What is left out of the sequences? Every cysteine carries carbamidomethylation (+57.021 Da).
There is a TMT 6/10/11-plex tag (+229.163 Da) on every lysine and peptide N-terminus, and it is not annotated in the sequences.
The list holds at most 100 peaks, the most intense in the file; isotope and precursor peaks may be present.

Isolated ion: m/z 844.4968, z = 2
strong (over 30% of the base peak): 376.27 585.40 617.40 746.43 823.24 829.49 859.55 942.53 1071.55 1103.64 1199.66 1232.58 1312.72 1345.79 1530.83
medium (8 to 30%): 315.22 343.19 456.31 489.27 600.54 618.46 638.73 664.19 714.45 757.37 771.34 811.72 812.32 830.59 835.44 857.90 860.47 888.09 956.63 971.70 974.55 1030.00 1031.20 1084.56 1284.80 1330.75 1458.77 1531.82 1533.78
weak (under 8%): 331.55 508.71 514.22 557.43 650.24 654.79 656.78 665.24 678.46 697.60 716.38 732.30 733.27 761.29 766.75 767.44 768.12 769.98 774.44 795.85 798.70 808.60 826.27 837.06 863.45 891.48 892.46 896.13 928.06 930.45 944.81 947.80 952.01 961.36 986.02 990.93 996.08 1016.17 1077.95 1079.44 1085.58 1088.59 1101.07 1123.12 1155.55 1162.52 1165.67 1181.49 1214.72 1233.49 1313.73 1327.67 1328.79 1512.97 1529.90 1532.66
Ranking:
1. ILEEDLEQIK (0.99)
Modified residues: only the fixed ones
Chemical formula: C70[13C]8H132N14[15N]2O24
Monoisotopic mass: 1686.9809 Da
Cleavages seen: 9 of 9
Organism: Homo sapiens
Measured neutral mass: 1686.979 Da
Order not shown by the fragments: none
Matched peaks:
m/z 315.22: a1+
m/z 343.19: b1+
m/z 376.27: y1+
m/z 456.31: b2+
m/z 489.27: y2+
m/z 557.43: a3+
m/z 585.40: b3+
m/z 617.40: y3+
m/z 618.46: y3+ iso1
m/z 714.45: b4+
m/z 746.43: y4+
m/z 829.49: b5+
m/z 830.59: b5+ iso1
m/z 835.44: precursor-H2O++
m/z 859.55: y5+
m/z 860.47: y5+ iso1
m/z 942.53: b6+
m/z 956.63: y6-H2O+
m/z 974.55: y6+
m/z 1071.55: b7+
m/z 1103.64: y7+
m/z 1199.66: b8+
m/z 1214.72: y8-H2O+
m/z 1232.58: y8+
m/z 1233.49: y8+ iso1
m/z 1312.72: b9+
m/z 1313.73: b9+ iso1
m/z 1327.67: y9-H2O+
m/z 1328.79: y9-NH3+
m/z 1345.79: y9+

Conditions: Organism of origin: Homo sapiens. Conditions of this sample: fraction: 17. Protein cleavage by trypsin. MS instrument: Orbitrap Fusion Lumos | fragmentation: CID. Expect fragment mass errors of up to 0.5 m/z.